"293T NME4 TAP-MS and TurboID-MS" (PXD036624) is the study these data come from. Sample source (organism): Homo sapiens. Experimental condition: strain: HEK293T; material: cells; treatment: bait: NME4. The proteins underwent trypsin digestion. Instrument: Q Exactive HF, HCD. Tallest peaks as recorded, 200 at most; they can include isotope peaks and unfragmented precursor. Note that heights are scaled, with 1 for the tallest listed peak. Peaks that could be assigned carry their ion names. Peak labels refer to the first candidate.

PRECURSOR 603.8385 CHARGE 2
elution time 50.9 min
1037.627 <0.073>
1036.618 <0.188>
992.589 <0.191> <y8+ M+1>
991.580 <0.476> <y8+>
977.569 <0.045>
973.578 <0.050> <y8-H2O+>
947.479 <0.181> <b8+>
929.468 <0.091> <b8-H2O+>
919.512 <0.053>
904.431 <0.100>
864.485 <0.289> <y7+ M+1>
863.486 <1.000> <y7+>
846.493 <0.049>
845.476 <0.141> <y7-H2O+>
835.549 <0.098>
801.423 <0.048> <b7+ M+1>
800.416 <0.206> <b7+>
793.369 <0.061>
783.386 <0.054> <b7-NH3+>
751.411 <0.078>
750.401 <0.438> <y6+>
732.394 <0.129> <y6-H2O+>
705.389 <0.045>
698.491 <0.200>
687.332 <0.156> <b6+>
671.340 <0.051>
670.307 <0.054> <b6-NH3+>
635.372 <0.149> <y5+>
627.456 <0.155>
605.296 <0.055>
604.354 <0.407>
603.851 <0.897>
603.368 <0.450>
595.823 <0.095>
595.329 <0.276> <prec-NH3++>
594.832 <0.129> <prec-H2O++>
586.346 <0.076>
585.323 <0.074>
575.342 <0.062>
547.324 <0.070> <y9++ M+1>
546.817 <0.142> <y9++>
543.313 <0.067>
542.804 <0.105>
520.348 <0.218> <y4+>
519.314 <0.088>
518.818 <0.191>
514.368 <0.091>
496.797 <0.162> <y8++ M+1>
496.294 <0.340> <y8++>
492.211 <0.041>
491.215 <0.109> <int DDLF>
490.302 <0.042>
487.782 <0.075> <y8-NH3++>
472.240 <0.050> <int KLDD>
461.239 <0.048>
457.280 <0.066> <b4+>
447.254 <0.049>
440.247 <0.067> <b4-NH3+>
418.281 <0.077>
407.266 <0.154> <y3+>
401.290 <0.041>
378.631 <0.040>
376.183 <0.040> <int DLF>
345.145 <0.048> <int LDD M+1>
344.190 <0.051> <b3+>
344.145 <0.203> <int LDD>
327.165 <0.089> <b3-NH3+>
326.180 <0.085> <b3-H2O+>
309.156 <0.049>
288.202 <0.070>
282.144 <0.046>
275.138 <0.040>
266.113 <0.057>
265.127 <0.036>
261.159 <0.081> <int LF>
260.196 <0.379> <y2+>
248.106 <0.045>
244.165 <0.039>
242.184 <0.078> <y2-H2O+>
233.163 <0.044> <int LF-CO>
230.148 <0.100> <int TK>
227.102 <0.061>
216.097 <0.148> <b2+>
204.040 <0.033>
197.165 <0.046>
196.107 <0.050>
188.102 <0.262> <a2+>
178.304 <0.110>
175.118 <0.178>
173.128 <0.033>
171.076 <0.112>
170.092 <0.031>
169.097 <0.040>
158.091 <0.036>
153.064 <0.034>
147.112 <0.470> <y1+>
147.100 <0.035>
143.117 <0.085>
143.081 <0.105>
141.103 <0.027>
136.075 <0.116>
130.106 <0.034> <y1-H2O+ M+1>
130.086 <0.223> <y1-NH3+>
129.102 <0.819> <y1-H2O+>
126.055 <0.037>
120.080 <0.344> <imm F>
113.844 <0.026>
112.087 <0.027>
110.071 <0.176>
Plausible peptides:
- NTKLDDLFLK (confidence 0.99)
Calculated monoisotopic mass: 1205.6656 Da
Error: -2.6 ppm
Backbone bonds with an ion: 9 of 9
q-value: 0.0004
From protein: Leucine-rich PPR motif-containing protein, mitochondrial (LRPPRC, P42704)
Neutral mass: 1205.662 Da
Order not fixed by the main ion series: none